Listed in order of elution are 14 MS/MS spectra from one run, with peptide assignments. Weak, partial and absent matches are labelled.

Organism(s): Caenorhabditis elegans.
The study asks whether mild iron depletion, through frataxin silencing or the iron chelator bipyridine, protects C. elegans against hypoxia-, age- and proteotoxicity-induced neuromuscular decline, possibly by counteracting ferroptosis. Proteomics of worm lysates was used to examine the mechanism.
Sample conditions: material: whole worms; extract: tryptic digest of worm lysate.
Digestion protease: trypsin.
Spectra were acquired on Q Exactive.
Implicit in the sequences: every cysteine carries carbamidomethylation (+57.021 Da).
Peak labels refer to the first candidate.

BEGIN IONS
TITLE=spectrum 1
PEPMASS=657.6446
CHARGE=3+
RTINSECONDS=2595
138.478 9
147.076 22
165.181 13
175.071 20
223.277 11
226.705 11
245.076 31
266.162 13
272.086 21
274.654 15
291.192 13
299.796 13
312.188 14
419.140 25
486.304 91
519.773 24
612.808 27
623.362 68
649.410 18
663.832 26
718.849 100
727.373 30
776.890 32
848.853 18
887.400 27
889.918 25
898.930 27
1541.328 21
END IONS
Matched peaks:
  486.30 y4
  623.36 y5
  312.19 y5++
  519.77 y9++
  612.81 y10++
  727.37 y12++
  776.89 y13++
  898.93 y15++
  175.07 b2
  419.14 b4
  718.85 y12-NH3++
  272.09 b3-H2O
  147.08 a2
  245.08 int DE
Shortlist:
1. SSDEVQTWGDKDHPITR | 0.90
Calculated monoisotopic mass: 1969.9130 Da

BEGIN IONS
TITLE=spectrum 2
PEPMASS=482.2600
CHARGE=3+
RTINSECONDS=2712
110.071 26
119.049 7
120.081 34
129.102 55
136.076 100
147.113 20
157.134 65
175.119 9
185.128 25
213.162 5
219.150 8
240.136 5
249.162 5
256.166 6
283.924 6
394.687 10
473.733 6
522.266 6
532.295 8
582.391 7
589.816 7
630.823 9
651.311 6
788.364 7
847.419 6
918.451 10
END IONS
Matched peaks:
  147.11 y1
  847.42 y7
  918.45 y8
  630.82 y12++
  185.13 b2
  256.17 b3
  129.10 y1-H2O
  157.13 a2
Shortlist:
1. AIAASLADAEKQEK | 0.90
Calculated monoisotopic mass: 1443.7569 Da

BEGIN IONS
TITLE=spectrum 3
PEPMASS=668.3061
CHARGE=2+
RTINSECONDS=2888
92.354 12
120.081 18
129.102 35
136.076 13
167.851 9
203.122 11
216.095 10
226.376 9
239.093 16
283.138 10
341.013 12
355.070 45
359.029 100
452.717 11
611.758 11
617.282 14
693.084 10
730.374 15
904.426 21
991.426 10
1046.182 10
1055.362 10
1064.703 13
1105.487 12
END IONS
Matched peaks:
  617.28 y5
  730.37 y6
  1105.49 y9
  203.12 a2
Shortlist:
1. VMNTCLSPEER | 0.90
Calculated monoisotopic mass: 1334.5959 Da

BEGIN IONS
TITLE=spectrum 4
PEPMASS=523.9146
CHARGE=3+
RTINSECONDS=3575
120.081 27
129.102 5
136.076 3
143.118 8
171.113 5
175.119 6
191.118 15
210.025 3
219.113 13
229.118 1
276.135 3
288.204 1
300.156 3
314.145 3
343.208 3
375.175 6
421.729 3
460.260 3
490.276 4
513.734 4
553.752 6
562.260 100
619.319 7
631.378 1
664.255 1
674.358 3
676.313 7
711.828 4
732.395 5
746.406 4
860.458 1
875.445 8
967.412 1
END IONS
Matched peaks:
  175.12 y1
  460.26 y3
  513.73 y9++
  562.26 y10++
  676.31 y12++
  711.83 y13++
  219.11 b2
  553.75 y10-NH3++
  191.12 a2
  229.12 int LD
  120.08 imm. F
  136.08 imm. Y
Shortlist:
1. FALDPGGSSYDRER | 0.90
Calculated monoisotopic mass: 1568.7219 Da
Another precursor seems to contribute: AVEDETLLR [z=2] - b2 171.11, y2 288.20, b3 300.16, y5 631.38, y6 746.41, y7 875.45

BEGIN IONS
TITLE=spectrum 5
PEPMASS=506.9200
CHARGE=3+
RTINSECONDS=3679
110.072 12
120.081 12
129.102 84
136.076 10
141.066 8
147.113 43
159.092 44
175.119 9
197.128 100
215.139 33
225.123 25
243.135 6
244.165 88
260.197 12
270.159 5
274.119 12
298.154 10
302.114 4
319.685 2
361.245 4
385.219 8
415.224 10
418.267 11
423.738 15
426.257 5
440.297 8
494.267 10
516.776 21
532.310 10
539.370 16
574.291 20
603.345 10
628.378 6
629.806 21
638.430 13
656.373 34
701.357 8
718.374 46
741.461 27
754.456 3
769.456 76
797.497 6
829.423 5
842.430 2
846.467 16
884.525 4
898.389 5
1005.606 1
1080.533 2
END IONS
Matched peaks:
  147.11 y1
  260.20 y2
  361.25 y3
  418.27 y4
  532.31 y5
  603.35 y6
  718.37 y7
  846.47 y8
  423.74 y8++
  516.78 y9++
  574.29 y10++
  243.14 b2
  129.10 y1-H2O
  415.22 y8-NH3++
  629.81 y11-H2O++
  225.12 b2-H2O
  898.39 b7-H2O
  215.14 a2
  159.09 imm. W
Shortlist:
1. ELEDWKDANGTIK | 0.99
Calculated monoisotopic mass: 1517.7362 Da

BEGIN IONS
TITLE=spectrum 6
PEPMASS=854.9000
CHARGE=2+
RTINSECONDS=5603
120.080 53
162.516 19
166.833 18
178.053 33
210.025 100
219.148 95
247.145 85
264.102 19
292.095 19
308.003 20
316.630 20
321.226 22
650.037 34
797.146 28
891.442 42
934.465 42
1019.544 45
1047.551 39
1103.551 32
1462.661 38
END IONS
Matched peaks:
  247.15 b2
  934.47 b8
  1047.55 b9
  1462.66 b13
  219.15 a2
  120.08 imm. F
Shortlist:
1. VFSTVDREIGDNEDI | 0.90
Calculated monoisotopic mass: 1707.7952 Da

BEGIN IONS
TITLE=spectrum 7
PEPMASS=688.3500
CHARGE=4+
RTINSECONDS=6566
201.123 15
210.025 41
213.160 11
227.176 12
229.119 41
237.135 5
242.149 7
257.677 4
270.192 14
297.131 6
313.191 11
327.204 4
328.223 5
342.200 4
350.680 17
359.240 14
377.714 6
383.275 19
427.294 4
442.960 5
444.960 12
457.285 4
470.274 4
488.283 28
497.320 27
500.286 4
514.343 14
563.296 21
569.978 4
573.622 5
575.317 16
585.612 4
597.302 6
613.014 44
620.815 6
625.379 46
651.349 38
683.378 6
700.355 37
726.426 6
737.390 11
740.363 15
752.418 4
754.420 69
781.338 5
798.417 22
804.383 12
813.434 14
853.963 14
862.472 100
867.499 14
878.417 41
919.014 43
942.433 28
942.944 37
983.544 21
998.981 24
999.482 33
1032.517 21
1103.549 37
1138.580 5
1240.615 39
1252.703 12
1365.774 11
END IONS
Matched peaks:
  359.24 y3
  488.28 y4
  651.35 y5
  798.42 y6
  1032.52 y8
  1103.55 y9
  1240.62 y10
  620.82 y10++
  804.38 y13++
  585.61 y14+++
  942.43 y15++
  998.98 y16++
  270.19 b2
  383.28 b3
  497.32 b4
  625.38 b5
  313.19 b5++
  754.42 b6
  377.71 b6++
  867.50 b7
  573.62 b14+++
  597.30 b15+++
  470.27 y4-H2O
  737.39 b6-NH3
  563.30 b9-H2O++
  726.43 a6
  227.18 int LL
  999.48 y16++ isotope
Shortlist:
1. RLLNQELEFETHHAAYFYEAIR | 0.99
Calculated monoisotopic mass: 2749.3612 Da

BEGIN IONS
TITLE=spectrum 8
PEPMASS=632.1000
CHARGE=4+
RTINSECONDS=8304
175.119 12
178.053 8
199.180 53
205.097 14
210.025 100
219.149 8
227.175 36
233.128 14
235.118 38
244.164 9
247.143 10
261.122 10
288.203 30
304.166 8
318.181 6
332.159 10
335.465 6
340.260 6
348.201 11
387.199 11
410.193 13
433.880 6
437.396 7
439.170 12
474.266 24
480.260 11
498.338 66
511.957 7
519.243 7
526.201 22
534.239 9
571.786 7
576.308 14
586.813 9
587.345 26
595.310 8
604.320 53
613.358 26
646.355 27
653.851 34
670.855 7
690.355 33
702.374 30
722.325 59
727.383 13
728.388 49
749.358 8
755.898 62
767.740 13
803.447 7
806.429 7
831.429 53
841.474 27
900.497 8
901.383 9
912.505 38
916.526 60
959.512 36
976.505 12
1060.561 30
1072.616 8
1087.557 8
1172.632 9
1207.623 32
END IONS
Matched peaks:
  175.12 y1
  288.20 y2
  474.27 y4
  587.35 y5
  702.37 y6
  831.43 y7
  959.51 y8
  480.26 y8++
  1060.56 y9
  1207.62 y10
  604.32 y10++
  653.85 y11++
  727.38 y12++
  755.90 y13++
  976.51 y17++
  227.18 b2
  916.53 b8
  1072.62 b10
  912.51 b16++
  595.31 y10-H2O++
  199.18 a2
  205.10 int GF
  219.15 int FV-CO
  235.12 int PH
  247.14 int FV
  304.17 int VGF
  348.20 int LPH
  690.36 int PHIVEN
Shortlist:
1. LLPHIVENVGFVFTKEDLGEIR | 0.99
Calculated monoisotopic mass: 2524.3690 Da

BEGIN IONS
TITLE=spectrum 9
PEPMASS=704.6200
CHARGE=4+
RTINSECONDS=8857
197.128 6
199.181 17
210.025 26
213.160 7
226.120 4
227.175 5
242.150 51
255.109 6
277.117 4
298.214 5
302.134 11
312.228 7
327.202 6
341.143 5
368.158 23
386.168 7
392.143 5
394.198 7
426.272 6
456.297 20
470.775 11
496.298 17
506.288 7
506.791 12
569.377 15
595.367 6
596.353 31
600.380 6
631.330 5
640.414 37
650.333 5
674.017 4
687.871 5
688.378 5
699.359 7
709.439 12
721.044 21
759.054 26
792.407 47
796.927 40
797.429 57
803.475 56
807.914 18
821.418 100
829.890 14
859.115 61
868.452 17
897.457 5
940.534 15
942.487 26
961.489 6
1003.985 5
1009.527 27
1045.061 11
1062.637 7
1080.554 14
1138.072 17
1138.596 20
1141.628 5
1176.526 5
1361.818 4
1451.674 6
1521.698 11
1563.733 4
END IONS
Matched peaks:
  456.30 y4
  569.38 y5
  640.41 y6
  803.48 y7
  940.53 y8
  470.78 y8++
  506.29 y9++
  1009.53 y16++
  1045.06 y17++
  1080.55 y18++
  1138.07 y19++
  759.05 y19+++
  242.15 b3
  298.21 int AII
  302.13 int SVD
Shortlist:
1. GAIISVDAAPFRQWYEAHYALPLAR | 0.90
Calculated monoisotopic mass: 2814.4606 Da

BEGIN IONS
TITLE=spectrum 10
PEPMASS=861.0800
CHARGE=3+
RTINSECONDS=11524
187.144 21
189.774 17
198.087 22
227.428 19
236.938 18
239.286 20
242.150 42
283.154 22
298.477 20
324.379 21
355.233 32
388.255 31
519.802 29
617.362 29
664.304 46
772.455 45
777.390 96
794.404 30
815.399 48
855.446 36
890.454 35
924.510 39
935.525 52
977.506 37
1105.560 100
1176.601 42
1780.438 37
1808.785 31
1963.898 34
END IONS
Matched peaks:
  664.30 y5
  777.39 y6
  977.51 y8
  1105.56 y9
  1176.60 y10
Shortlist:
1. ENMKPDELFEATAQSILSCLER | 0.60

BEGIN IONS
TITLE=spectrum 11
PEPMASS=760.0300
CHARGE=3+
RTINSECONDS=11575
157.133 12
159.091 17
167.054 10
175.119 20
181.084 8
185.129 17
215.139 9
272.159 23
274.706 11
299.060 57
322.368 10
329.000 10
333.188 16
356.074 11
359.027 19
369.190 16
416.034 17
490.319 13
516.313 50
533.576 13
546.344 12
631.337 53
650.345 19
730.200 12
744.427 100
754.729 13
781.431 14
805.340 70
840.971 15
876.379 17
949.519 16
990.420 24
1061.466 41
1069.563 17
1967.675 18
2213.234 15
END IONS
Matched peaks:
  175.12 y1
  333.19 y3
  805.34 y8
  876.38 y9
  990.42 y10
  1061.47 y11
  272.16 b3
  159.09 imm. W
Shortlist:
1. SAIVDIWGMLMANAGGNEDGTR | 0.90
Calculated monoisotopic mass: 2277.0518 Da

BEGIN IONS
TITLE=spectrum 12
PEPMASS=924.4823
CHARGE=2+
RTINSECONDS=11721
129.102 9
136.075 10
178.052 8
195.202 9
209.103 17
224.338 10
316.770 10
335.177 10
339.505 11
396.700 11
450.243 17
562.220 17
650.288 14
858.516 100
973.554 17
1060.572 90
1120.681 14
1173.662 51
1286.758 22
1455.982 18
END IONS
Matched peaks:
  450.24 y3
  858.52 y7
  973.55 y8
  1060.57 y9
  1173.66 y10
  1286.76 y11
  562.22 b5
Shortlist:
1. LDMSDLLSDPVLVFQR | 0.90
Calculated monoisotopic mass: 1846.9499 Da

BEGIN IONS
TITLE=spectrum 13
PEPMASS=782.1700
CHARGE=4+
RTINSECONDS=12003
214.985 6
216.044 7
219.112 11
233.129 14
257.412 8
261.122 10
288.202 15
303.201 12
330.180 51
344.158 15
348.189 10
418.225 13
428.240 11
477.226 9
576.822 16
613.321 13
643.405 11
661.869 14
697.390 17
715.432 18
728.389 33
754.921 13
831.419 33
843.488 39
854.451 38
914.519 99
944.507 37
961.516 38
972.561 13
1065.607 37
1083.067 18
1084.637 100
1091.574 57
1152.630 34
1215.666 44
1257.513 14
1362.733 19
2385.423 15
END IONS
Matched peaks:
  288.20 y2
  428.24 y7++
  1065.61 y9
  1152.63 y10
  576.82 y10++
  661.87 y12++
  697.39 y13++
  854.45 y16++
  961.52 y18++
  1091.57 y20++
  219.11 b2
  831.42 b8
  944.51 b9
  1083.07 y20-NH3++
Shortlist:
1. AFADALELIPYTLAENAGLSPIHTVTELR | 0.90
Calculated monoisotopic mass: 3124.6445 Da

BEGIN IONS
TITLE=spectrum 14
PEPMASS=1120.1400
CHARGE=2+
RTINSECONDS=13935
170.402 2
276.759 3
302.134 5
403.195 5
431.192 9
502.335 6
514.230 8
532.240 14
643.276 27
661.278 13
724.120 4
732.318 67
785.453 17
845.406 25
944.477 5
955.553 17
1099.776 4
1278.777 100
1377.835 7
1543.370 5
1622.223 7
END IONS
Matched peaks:
  502.34 y4
  785.45 y7
  955.55 y9
  1278.78 y12
  1377.84 y13
  431.19 b4-NH3
  532.24 b5-NH3
  661.28 b6-NH3
  732.32 b7-NH3
  845.41 b8-NH3
  944.48 b9-NH3
  302.13 int TEA
Shortlist:
1. YNGITEALVPLLGIPADLITR | 0.85
Calculated monoisotopic mass: 2238.2624 Da